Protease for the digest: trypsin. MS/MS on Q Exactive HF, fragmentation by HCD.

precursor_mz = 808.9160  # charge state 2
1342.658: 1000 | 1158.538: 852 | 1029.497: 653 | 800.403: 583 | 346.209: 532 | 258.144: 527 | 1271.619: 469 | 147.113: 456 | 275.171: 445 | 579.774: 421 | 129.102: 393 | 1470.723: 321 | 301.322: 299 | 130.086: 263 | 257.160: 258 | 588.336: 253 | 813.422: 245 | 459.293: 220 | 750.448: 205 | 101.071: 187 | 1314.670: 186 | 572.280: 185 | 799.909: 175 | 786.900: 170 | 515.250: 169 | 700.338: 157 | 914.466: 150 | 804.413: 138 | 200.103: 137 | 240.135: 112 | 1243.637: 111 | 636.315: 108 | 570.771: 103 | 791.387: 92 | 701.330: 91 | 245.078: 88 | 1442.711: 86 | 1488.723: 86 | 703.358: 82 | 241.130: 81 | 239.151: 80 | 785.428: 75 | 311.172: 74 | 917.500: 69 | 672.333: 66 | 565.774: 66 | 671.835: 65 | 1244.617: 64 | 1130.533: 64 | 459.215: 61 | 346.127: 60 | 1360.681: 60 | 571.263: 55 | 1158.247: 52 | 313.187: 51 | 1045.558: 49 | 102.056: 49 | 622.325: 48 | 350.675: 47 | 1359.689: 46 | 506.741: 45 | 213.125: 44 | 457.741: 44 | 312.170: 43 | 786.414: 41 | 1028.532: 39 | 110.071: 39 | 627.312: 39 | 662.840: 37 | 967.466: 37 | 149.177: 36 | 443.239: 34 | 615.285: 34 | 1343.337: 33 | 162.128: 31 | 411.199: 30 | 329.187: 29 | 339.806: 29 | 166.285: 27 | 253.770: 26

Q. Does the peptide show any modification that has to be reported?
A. No, nothing to report.

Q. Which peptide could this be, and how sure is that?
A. TRANEQLTDELAQK
Confidence: 0.99
Alternative assignments: none close

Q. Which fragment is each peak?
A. b12 at 1342.658 | b10 at 1158.538 | b9 at 1029.497 | precursor-NH3²⁺ at 800.403 | y3 at 346.209 | y2-NH3 at 258.144 | b11 at 1271.619 | y1 at 147.113 | y2 at 275.171 | b10²⁺ at 579.774 | y1-H2O at 129.102 | b13 at 1470.723 | y1-NH3 at 130.086 | y2-H2O at 257.160 | y5 at 588.336 | b7 at 813.422 | y4 at 459.293 | Q immonium at 101.071 | a12 at 1314.670 | b5 at 572.280 | precursor-H2O²⁺ at 799.909 | b9²⁺ at 515.250 | b6 at 700.338 | b8 at 914.466 | y7 at 804.413 | AQ internal at 200.103 | a11 at 1243.637 | b11²⁺ at 636.315 | b10-H2O²⁺ at 570.771 | DE internal at 245.078 | y6 at 703.358 | b2-NH3 at 241.130 | a7 at 785.428 | y8 at 917.500 | b12²⁺ iso1 at 672.333 | b12²⁺ at 671.835 | TDE internal at 346.127 | y12 iso1 at 1360.681 | b10-NH3²⁺ at 571.263 | LAQ internal at 313.187 | y9 at 1045.558 | E immonium at 102.056 | y12 at 1359.689 | b9-NH3²⁺ at 506.741 | b8²⁺ at 457.741 | b3-NH3 at 312.170 | y9-NH3 at 1028.532 | b11-H2O²⁺ at 627.312 | b4 at 443.239